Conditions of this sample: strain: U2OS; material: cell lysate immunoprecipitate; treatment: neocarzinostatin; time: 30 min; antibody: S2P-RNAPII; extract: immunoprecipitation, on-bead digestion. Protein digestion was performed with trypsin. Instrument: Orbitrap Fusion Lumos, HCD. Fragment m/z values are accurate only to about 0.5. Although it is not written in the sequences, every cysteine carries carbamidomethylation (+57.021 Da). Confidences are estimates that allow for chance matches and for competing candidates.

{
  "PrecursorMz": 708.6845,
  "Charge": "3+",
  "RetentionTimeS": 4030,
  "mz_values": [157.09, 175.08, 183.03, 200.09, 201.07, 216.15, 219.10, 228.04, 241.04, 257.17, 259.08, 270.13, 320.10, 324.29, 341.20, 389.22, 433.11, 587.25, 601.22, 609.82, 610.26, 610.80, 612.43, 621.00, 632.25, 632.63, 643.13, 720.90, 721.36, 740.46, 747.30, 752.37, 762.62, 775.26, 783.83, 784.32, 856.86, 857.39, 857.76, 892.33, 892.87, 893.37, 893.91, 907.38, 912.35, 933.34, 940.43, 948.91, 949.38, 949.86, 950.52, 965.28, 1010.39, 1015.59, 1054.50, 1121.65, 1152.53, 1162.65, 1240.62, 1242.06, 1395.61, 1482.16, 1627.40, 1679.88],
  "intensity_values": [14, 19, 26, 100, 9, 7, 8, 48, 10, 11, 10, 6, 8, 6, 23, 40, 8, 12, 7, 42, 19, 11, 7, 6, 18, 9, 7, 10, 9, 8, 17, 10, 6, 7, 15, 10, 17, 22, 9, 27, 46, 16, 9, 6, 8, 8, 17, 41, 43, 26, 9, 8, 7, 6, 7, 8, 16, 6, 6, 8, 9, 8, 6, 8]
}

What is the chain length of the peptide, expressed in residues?
Length: 18 residues.

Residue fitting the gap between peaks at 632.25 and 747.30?
The peaks are 115.05 apart, matching aspartate (D) with residue mass 115.03.

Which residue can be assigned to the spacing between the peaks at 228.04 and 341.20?
They sit 113.16 apart, and that matches leucine or isoleucine (L/I) (residue mass 113.08).

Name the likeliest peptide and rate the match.
NLIAFTMDLRSDDQDLTR
Confidence in the match: 99%

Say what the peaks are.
{"y1": 175.08, "y3": 389.22, "y5": 632.25, "y6": 747.30, "y8": 949.38, "y10^2+": 609.82, "y13^2+": 783.83, "y14^2+": 857.39, "y15^2+": 892.87, "y16^2+": 948.91, "b2": 228.04, "b3": 341.20, "y1-H2O": 157.09, "y2-NH3": 259.08, "b3-NH3": 324.29, "a2": 200.09, "y16-NH3^2+ or y16-H2O^2+": 940.43}

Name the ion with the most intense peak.
mz=200.09; ion=a2; description=the first 2 residues (NL), charge 1+, minus CO

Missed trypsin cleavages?
The number of missed sites is 1: after R10.